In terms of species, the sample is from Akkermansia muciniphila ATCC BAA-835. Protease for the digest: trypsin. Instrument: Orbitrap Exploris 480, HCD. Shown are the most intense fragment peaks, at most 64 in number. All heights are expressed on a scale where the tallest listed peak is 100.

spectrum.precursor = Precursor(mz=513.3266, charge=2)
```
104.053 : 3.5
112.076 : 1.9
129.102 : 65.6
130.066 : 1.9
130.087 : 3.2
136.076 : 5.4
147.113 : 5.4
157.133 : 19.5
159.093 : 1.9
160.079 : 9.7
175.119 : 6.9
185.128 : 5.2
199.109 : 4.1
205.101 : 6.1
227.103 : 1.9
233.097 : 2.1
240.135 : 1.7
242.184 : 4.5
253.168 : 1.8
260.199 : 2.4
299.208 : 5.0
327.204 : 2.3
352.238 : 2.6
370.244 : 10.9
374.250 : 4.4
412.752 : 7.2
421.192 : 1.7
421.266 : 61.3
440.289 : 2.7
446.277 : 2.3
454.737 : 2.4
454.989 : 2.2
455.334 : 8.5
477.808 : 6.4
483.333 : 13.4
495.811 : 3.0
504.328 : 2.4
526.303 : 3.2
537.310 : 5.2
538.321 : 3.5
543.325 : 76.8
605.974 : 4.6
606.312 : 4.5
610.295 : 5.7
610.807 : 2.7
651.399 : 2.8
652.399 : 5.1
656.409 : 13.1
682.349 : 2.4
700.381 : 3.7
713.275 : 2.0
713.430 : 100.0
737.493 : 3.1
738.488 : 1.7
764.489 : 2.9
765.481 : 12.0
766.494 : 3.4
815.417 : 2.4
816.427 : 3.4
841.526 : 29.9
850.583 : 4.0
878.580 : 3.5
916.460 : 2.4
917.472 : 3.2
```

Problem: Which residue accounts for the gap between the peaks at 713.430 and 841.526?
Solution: The interval measures 128.096 and matches lysine (K), residue mass 128.095.

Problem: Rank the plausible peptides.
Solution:
#1 ALKGLPGTIR [99%]

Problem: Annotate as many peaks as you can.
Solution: y1 = 175.12, y5 = 543.33, y6 = 656.41, y7 = 713.43, y8 = 841.53, y8^2 = 421.27, y9^2 = 477.81, b2 = 185.13, b4 = 370.24, b5 = 483.33, y5-17 = 526.30, y8-17^2 = 412.75, b4-18 = 352.24, a2 = 157.13, a5 = 455.33, internal LK = 242.18, internal LKG = 299.21